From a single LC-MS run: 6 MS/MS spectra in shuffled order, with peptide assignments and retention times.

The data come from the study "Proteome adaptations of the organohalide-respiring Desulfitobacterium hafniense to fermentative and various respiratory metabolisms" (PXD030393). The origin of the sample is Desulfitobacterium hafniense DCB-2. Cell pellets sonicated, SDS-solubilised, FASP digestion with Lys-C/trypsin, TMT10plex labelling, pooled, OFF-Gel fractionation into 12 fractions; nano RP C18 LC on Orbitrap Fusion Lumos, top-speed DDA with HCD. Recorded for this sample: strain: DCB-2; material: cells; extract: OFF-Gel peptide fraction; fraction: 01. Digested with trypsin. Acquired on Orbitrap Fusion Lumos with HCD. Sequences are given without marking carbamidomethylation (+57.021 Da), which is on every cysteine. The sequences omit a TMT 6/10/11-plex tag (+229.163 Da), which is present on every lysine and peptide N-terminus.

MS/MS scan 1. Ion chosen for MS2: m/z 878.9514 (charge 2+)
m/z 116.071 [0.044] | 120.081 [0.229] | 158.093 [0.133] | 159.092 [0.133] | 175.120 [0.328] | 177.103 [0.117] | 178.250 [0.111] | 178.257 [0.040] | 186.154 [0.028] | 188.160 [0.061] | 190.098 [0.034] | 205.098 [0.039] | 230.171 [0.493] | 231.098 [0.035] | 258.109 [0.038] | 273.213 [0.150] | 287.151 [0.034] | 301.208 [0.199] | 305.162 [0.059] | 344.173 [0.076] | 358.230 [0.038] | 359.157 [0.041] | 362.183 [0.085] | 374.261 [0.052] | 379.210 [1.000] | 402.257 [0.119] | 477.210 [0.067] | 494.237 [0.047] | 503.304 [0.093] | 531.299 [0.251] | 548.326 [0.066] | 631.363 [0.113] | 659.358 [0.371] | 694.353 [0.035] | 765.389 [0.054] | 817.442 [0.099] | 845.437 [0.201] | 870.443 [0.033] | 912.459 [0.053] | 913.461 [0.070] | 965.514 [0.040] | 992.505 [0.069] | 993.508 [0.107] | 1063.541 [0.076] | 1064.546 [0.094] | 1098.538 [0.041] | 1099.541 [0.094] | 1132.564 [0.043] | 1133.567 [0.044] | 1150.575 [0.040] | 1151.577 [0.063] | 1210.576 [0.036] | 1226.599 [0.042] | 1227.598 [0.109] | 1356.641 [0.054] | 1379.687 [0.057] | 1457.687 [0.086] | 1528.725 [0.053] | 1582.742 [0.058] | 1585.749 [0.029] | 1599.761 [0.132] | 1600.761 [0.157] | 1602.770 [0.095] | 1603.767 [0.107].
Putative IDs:
#1 ATEQWFASIDGFR - 99%
Ions assigned: 175.120 [y1 +R] | 379.210 [y3 +GF] | 494.237 [y4 +D] | 694.353 [y6 +SI] | 765.389 [y7 +A] | 912.459 [y8 +F] | 1098.538 [y9 +W] | 1226.599 [y10 +Q] | 301.208 [b1 +A] | 402.257 [b2 +T] | 531.299 [b3 +E] | 659.358 [b4 +Q] | 845.437 [b5 +W] | 992.505 [b6 +F] | 1063.541 [b7 +A] | 1150.575 [b8 +S] | 158.093 [y1-17] | 305.162 [y2-17] | 362.183 [y3-17] | 477.210 [y4-17] | 1132.564 [b8-18] | 273.213 [a1] | 374.261 [a2] | 503.304 [a3] | 631.363 [a4] | 817.442 [a5] | 870.443 [prec-17^2] | 177.103 [internal GF-28] | 205.098 [internal GF] | 231.098 [internal TE] | 258.109 [internal EQ] | 359.157 [internal TEQ] | 120.081 [immonium F] | 159.092 [immonium W] | 230.171 [tag ion] | 1064.546 [b7+i] | 1133.567 [b8-18+i]
tR = 106.7 min

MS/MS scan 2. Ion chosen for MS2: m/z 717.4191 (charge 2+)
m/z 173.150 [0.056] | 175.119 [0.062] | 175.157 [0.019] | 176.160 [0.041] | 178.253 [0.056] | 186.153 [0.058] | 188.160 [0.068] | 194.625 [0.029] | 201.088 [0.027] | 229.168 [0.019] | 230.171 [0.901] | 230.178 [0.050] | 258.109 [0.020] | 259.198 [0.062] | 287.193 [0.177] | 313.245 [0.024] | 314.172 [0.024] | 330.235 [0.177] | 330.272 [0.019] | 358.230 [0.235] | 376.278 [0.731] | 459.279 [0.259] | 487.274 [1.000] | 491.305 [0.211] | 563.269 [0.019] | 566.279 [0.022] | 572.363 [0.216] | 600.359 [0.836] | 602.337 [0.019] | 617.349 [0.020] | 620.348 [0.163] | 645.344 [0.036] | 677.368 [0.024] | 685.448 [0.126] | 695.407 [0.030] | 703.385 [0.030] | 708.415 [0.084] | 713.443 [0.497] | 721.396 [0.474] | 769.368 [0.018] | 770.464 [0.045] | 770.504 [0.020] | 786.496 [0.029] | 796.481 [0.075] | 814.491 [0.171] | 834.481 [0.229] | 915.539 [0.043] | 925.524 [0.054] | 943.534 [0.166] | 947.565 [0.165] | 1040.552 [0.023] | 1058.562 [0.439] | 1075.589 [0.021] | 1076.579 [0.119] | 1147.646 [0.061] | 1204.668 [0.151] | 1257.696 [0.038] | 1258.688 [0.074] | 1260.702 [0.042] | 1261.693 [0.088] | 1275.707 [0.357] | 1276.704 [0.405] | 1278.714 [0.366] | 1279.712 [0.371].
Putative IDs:
#1 GAELITEDK - 99%
Ions assigned: 376.278 [y1 +K] | 491.305 [y2 +D] | 620.348 [y3 +E] | 721.396 [y4 +T] | 834.481 [y5 +I] | 947.565 [y6 +L] | 1147.646 [y8 +AE] | 287.193 [b1 +G] | 358.230 [b2 +A] | 487.274 [b3 +E] | 600.359 [b4 +L] | 713.443 [b5 +I] | 814.491 [b6 +T] | 943.534 [b7 +E] | 1058.562 [b8 +D] | 602.337 [y3-18] | 703.385 [y4-18] | 796.481 [b6-18] | 925.524 [b7-18] | 1040.552 [b8-18] | 259.198 [a1] | 330.235 [a2] | 459.279 [a3] | 572.363 [a4] | 685.448 [a5] | 786.496 [a6] | 915.539 [a7] | 708.415 [prec-18^2] | 201.088 [internal AE] | 314.172 [internal AEL] | 230.171 [tag ion]
tR = 75.5 min

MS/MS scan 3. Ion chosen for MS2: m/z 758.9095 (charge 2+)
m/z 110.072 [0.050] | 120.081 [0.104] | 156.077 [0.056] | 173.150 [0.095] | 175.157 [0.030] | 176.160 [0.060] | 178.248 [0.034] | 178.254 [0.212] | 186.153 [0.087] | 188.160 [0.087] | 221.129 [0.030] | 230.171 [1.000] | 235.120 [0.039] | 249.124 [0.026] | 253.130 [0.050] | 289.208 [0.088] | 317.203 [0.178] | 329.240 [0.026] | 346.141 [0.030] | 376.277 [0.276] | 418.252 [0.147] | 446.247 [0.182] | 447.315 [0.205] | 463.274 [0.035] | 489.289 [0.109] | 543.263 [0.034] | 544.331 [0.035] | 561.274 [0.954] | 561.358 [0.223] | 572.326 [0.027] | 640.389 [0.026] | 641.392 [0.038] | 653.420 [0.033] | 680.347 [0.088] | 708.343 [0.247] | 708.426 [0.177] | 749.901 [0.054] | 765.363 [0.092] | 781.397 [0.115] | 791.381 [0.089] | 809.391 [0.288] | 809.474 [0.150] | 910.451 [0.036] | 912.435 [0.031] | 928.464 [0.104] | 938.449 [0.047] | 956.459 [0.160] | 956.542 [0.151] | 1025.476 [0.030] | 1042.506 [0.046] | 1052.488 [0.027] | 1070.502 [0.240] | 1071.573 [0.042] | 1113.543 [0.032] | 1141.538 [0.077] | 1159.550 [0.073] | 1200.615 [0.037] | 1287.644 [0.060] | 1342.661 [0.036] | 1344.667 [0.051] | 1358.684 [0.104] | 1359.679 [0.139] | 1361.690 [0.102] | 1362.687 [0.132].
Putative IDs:
#1 SEDFTFNAK - 99%
Ions assigned: 376.277 [y1 +K] | 447.315 [y2 +A] | 561.358 [y3 +N] | 708.426 [y4 +F] | 809.474 [y5 +T] | 956.542 [y6 +F] | 1071.573 [y7 +D] | 1200.615 [y8 +E] | 317.203 [b1 +S] | 446.247 [b2 +E] | 561.274 [b3 +D] | 708.343 [b4 +F] | 809.391 [b5 +T] | 956.459 [b6 +F] | 1070.502 [b7 +N] | 1141.538 [b8 +A] | 544.331 [y3-17] | 543.263 [b3-18] | 791.381 [b5-18] | 938.449 [b6-18] | 1052.488 [b7-18] | 289.208 [a1] | 418.252 [a2] | 680.347 [a4] | 781.397 [a5] | 928.464 [a6] | 1042.506 [a7] | 1113.543 [a8] | 749.901 [prec-18^2] | 221.129 [internal FT-28] | 249.124 [internal FT] | 120.081 [immonium F] | 230.171 [tag ion]
tR = 81.2 min

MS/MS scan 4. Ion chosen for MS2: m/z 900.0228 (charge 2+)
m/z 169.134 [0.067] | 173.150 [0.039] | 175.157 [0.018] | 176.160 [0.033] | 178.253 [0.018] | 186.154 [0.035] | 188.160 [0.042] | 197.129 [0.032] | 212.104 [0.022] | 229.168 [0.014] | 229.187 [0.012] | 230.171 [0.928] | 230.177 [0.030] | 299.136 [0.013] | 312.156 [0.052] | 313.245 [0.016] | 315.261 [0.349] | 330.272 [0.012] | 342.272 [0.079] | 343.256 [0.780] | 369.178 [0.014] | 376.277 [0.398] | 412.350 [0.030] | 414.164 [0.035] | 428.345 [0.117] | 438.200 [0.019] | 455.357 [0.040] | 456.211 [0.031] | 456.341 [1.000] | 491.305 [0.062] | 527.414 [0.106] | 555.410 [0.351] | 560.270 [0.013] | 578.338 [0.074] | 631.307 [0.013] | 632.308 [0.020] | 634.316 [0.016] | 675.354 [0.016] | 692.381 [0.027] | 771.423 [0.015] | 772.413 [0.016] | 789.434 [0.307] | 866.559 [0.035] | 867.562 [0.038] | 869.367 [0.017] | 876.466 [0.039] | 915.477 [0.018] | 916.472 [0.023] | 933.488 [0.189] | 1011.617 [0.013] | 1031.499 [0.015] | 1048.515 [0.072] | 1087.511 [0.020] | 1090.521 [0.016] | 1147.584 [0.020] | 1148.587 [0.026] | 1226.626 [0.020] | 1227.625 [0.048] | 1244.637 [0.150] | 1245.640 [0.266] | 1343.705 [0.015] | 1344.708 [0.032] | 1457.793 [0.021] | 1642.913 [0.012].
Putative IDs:
#1 ILVPVDGSPNSDK - 99%
Ions assigned: 376.277 [y1 +K] | 491.305 [y2 +D] | 578.338 [y3 +S] | 692.381 [y4 +N] | 789.434 [y5 +P] | 876.466 [y6 +S] | 933.488 [y7 +G] | 1048.515 [y8 +D] | 1147.584 [y9 +V] | 1244.637 [y10 +P] | 1343.705 [y11 +V] | 343.256 [b1 +I] | 456.341 [b2 +L] | 555.410 [b3 +V] | 866.559 [b6 +PVD] | 675.354 [y4-17] | 771.423 [y5-18] | 772.413 [y5-17] | 915.477 [y7-18] | 1226.626 [y10-18] | 315.261 [a1] | 428.345 [a2] | 527.414 [a3] | 169.134 [internal VP-28] | 197.129 [internal VP] | 212.104 [internal PN] | 299.136 [internal SPN] | 312.156 [internal PVD] | 369.178 [internal PVDG] | 414.164 [internal PNSD] | 456.211 [internal PVDGS] | 230.171 [tag ion] | 867.562 [b6+i] | 1148.587 [y9+i]
tR = 88.9 min

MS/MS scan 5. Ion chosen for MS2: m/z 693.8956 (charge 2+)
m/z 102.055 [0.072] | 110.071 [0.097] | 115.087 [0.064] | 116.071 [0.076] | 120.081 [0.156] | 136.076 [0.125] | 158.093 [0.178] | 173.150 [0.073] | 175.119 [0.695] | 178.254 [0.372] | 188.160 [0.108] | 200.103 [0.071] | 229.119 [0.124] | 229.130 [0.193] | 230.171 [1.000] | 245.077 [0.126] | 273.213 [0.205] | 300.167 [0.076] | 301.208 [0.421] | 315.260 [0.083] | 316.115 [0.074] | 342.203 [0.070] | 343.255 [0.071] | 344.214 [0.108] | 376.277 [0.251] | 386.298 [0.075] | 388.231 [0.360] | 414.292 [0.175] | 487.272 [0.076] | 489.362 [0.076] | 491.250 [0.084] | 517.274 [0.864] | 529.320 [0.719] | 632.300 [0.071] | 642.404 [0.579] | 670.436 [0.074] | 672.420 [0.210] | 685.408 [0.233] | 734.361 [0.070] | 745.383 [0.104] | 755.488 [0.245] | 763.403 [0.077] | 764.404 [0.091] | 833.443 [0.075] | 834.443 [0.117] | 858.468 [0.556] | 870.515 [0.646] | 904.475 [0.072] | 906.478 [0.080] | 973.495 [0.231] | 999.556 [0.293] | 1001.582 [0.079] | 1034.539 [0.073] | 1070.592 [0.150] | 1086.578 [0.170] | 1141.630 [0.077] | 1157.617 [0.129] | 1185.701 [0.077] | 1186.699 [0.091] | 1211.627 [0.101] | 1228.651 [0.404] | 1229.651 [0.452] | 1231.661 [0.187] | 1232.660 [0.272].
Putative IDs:
#1 AIDLIDEAAAR - 99%
Ions assigned: 175.119 [y1 +R] | 388.231 [y4 +AAA] | 517.274 [y5 +E] | 632.300 [y6 +D] | 745.383 [y7 +I] | 858.468 [y8 +L] | 973.495 [y9 +D] | 1086.578 [y10 +I] | 301.208 [b1 +A] | 414.292 [b2 +I] | 529.320 [b3 +D] | 642.404 [b4 +L] | 755.488 [b5 +I] | 870.515 [b6 +D] | 999.556 [b7 +E] | 1070.592 [b8 +A] | 1141.630 [b9 +A] | 158.093 [y1-17] | 229.130 [y2-17] | 300.167 [y3-17] | 273.213 [a1] | 386.298 [a2] | 229.119 [internal ID] | 245.077 [internal DE] | 316.115 [internal DEA] | 342.203 [internal IDL] | 102.055 [immonium E] | 230.171 [tag ion]
tR = 92.0 min

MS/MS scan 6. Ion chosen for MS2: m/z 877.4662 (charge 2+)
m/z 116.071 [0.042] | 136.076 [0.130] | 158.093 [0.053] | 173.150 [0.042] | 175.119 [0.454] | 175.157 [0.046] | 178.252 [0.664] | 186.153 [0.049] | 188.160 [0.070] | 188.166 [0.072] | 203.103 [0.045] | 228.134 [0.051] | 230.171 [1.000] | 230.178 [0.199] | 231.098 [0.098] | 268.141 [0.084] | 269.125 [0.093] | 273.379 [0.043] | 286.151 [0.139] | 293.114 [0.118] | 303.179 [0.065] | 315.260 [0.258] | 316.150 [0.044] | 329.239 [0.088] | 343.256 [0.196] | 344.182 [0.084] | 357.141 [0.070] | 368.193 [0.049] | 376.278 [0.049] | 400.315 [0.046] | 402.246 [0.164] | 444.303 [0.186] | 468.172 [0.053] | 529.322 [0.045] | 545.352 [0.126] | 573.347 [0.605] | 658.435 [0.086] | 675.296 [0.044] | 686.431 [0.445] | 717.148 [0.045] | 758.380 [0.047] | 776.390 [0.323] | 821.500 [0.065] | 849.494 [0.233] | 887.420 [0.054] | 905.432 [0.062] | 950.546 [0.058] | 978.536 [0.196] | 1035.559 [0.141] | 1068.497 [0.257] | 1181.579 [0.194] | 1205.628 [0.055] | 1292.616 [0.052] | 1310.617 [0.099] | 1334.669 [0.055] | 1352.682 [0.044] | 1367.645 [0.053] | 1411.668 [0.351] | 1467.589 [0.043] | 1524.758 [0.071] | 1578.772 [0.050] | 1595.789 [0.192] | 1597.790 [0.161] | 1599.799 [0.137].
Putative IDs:
#1 ITEIYEGTSEVQR - 99%
Ions assigned: 175.119 [y1 +R] | 303.179 [y2 +Q] | 402.246 [y3 +V] | 776.390 [y7] | 905.432 [y8 +E] | 1068.497 [y9 +Y] | 1181.579 [y10 +I] | 1310.617 [y11 +E] | 1411.668 [y12 +T] | 343.256 [b1 +I] | 444.303 [b2 +T] | 573.347 [b3 +E] | 686.431 [b4 +I] | 849.494 [b5 +Y] | 978.536 [b6 +E] | 1035.559 [b7 +G] | 1352.682 [b10 +TSE] | 158.093 [y1-17] | 286.151 [y2-17] | 758.380 [y7-18] | 887.420 [y8-18] | 1292.616 [y11-18] | 1205.628 [b9-18] | 1334.669 [b10-18] | 315.260 [a1] | 545.352 [a3] | 658.435 [a4] | 821.500 [a5] | 950.546 [a6] | 203.103 [internal TE-28] | 228.134 [internal VQ] | 231.098 [internal TE] | 293.114 [internal YE] | 316.150 [internal SEV] | 344.182 [internal TEI] | 136.076 [immonium Y] | 230.171 [tag ion]
tR = 81.6 min